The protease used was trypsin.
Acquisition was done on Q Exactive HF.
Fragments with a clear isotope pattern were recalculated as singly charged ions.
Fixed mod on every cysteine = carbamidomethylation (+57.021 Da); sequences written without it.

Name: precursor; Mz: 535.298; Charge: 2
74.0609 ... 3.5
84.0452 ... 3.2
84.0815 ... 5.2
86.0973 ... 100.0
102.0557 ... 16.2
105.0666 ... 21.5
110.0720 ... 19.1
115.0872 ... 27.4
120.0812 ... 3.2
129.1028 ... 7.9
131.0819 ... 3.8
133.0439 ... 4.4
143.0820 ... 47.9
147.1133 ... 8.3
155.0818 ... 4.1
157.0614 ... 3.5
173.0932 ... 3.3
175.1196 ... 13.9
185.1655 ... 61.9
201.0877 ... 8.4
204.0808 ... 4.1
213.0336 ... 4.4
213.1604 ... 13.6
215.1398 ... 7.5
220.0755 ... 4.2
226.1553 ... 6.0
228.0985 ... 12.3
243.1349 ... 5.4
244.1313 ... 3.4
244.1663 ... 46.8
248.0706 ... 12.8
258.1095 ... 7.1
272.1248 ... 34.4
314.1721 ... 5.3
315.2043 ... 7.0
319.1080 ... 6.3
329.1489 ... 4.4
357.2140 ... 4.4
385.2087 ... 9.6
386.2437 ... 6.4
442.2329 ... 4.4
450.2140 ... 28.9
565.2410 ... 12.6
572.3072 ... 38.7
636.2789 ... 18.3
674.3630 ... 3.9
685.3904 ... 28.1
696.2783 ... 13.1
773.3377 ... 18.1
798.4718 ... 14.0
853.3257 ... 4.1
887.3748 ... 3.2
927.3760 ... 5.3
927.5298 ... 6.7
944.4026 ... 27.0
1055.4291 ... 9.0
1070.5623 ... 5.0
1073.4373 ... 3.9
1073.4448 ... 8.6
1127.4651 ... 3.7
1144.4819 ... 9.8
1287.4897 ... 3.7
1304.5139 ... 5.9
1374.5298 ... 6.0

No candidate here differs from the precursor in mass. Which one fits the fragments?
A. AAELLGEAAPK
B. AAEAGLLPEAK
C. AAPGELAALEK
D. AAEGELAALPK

Best fit: A
A count of matched b and y ions gives 10 for A, 5 for B, 3 for C and 7 for D.

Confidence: secure
Peak assignments: 84.05 E-H2O immonium, 84.08 K-NH3 immonium, 86.10 L/I immonium, 102.06 E immonium, 115.09 a2, 129.10 y1-H2O, 143.08 b2, 147.11 y1, 173.09 AE-CO internal, 201.09 AE internal, 215.14 EL-CO internal, 226.16 y2-H2O, 243.13 EL internal, 244.13 a3, 244.17 y2, 258.11 GEA internal, 272.12 b3, 314.17 AEL internal, 315.20 y3, 329.15 GEAA internal, 357.21 a4, 385.21 b4, 386.24 y4, 572.31 y6, 685.39 y7, 798.47 y8